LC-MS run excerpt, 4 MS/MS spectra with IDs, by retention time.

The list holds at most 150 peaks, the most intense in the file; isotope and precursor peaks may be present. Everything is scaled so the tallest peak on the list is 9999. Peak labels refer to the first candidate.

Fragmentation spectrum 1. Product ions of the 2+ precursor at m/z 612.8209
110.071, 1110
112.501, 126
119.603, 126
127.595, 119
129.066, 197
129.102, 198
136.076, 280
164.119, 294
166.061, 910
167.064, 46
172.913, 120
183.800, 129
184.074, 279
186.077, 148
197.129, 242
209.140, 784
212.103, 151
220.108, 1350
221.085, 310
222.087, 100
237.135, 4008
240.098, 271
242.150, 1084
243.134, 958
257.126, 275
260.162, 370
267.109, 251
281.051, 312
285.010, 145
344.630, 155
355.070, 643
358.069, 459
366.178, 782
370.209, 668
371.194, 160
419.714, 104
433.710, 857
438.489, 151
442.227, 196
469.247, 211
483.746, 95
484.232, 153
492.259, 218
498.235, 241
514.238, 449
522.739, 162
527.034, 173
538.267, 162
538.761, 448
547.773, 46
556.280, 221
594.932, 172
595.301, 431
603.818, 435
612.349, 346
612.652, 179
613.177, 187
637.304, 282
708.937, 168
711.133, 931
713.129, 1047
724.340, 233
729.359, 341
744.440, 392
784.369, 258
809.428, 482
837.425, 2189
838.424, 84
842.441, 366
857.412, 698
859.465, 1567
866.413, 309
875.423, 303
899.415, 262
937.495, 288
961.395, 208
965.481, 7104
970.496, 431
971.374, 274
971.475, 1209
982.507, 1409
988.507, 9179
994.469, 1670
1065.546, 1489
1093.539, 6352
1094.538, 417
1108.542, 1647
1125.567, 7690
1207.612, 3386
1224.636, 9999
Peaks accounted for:
* 110.07 = immonium H
* 209.14 = a2
* 237.14 = b2
* 242.15 = y2-H2O
* 243.13 = y2-NH3
* 257.13 = internal-QQ
* 260.16 = y2
* 267.11 = internal-HE
* 366.18 = b3
* 370.21 = y3-H2O
* 371.19 = y3-NH3
* 538.27 = b9-H2O++
* 538.76 = b9-NH3++
* 603.82 = precursor-H2O++
* 637.30 = b5
* 724.34 = b6
* 744.44 = y6
* 809.43 = a7
* 837.43 = b7
* 838.42 = b7 isotope
* 842.44 = y7-NH3
* 859.47 = y7
* 965.48 = b8
* 970.50 = y8-H2O
* 971.48 = y8-NH3
* 988.51 = y8
* 1065.55 = a9
* 1093.54 = b9
* 1094.54 = b9 isotope
* 1108.54 = y9-NH3
* 1125.57 = y9
* 1224.64 = precursor
Proposed peptide: VHEDRSIQQI (99%)
Modified residues: none
Precursor error: +1.1 ppm
Backbone bonds with an ion: 9 of 9
Species: Homo sapiens
Precursor neutral mass: 1223.627 Da

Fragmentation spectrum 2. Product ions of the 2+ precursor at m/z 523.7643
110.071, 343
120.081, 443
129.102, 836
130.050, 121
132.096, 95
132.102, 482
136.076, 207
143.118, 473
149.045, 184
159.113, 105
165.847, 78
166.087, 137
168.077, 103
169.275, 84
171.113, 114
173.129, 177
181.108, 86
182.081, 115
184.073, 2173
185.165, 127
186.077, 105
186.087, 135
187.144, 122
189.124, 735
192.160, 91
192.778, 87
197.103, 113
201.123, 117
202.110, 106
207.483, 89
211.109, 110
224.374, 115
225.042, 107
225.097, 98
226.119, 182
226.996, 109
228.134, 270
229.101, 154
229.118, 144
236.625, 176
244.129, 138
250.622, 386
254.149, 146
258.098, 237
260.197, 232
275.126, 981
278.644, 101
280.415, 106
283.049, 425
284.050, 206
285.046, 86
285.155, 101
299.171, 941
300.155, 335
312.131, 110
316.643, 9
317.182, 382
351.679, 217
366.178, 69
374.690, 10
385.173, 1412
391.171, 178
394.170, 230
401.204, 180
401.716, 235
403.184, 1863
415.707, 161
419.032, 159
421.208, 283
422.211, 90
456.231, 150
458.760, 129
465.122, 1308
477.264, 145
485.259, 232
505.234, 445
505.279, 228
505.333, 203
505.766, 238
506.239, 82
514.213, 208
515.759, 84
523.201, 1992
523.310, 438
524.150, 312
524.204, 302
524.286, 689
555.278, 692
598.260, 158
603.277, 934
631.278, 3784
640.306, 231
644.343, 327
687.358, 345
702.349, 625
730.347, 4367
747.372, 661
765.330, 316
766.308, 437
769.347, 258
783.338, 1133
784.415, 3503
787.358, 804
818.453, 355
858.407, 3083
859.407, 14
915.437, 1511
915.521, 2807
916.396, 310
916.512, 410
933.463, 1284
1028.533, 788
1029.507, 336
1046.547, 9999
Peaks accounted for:
* 110.07 = immonium H
* 132.10 = y1
* 171.11 = y2-H2O
* 189.12 = y2
* 250.62 = b4++
* 275.13 = b2
* 285.16 = internal-VQG
* 299.17 = y3-H2O
* 300.16 = y3-NH3
* 317.18 = y3
* 385.17 = b3-H2O
* 403.18 = b3
* 456.23 = internal-QPMV
* 631.28 = b5
* 644.34 = y6
* 702.35 = a6
* 730.35 = b6
* 858.41 = b7
* 859.41 = b7 isotope
Proposed peptide: HHQPMVQGI (99%)
Modified residues: none
Precursor error: +1.3 ppm
Backbone bonds with an ion: 7 of 8
Species: Homo sapiens
Precursor neutral mass: 1045.514 Da

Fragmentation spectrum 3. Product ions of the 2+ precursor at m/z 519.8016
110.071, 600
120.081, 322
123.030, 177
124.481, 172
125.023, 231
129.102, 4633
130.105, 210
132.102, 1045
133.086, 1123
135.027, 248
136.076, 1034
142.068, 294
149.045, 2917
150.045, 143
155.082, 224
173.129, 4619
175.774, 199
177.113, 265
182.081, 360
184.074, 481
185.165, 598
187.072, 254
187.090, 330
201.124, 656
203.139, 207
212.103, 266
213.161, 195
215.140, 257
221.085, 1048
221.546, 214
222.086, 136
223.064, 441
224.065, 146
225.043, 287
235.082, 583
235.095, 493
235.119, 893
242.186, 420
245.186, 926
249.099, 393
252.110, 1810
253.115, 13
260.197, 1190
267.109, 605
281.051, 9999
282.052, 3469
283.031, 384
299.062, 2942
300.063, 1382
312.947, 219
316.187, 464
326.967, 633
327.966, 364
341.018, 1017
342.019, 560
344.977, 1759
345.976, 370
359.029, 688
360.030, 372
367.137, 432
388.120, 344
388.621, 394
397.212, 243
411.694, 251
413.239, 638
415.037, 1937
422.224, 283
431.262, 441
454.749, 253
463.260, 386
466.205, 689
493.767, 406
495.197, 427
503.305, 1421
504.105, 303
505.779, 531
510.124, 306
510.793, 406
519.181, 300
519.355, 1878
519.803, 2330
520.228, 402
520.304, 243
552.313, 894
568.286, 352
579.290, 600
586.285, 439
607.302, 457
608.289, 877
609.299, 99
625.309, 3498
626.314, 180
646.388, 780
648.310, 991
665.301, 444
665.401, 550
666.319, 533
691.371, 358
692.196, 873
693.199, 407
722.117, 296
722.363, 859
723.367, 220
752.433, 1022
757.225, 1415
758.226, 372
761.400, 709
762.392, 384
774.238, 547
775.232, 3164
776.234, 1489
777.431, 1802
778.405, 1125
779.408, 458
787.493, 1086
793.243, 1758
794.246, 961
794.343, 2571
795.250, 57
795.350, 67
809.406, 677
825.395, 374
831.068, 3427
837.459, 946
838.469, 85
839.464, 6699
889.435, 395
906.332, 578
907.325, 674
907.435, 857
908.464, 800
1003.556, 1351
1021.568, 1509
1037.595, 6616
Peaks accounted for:
* 110.07 = immonium H
* 132.10 = y1
* 235.08 = b2-NH3
* 242.19 = y2-H2O
* 252.11 = b2
* 253.12 = b2 isotope
* 260.20 = y2
* 367.14 = b3
* 466.21 = b4
* 510.79 = precursor-H2O++
* 519.80 = precursor++
* 520.30 = precursor++ isotope
* 579.29 = b5
* 648.31 = b6-H2O
* 666.32 = b6
* 761.40 = b7-H2O
* 787.49 = y7
Proposed peptide: NHDVISLKL (90%)
Modified residues: none
Precursor error: +1.6 ppm
Backbone bonds with an ion: 7 of 8
Species: Homo sapiens
Precursor neutral mass: 1037.589 Da

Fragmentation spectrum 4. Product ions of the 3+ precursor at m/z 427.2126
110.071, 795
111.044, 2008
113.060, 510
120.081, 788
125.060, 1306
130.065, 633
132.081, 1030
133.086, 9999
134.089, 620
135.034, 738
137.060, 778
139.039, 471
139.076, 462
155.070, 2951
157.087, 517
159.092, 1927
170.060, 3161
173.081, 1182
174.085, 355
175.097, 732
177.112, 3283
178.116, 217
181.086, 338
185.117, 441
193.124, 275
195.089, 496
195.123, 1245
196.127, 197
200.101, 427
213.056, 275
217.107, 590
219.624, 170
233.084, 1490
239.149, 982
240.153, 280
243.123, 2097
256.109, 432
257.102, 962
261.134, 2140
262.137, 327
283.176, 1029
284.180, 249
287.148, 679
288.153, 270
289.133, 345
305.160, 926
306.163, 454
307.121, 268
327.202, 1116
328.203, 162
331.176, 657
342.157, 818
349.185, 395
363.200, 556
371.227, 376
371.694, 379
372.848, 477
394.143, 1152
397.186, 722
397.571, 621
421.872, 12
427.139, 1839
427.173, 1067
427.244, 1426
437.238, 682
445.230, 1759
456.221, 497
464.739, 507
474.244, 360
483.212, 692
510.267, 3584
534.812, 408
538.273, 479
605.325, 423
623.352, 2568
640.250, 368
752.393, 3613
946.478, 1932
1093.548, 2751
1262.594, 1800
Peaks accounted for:
* 110.07 = immonium H
* 120.08 = immonium F
* 159.09 = immonium W
* 305.16 = y2-NH3
* 342.16 = internal-FGH
* 445.23 = y7++
* 464.74 = y8-H2O++
* 510.27 = y4
* 538.27 = y9-H2O++
* 623.35 = y5
* 752.39 = y6
* 946.48 = y8
* 1093.55 = y9
Proposed peptide: WFGHELSTRF (99%)
Modified residues: none
Precursor error: +1.1 ppm
Backbone bonds with an ion: 6 of 9
Species: Homo sapiens
Precursor neutral mass: 1278.616 Da

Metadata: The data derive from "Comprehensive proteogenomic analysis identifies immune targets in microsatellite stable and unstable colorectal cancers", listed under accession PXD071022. The sample material stems from Homo sapiens. Experimental condition: material: primary tumor tissue (colon); clinical group: colorectal adenocarcinoma; extract: HLA class I peptides (W6/32 immunoprecipitation). Protease treatment was omitted before the peptides were measured. Spectrometer: Orbitrap Ascend.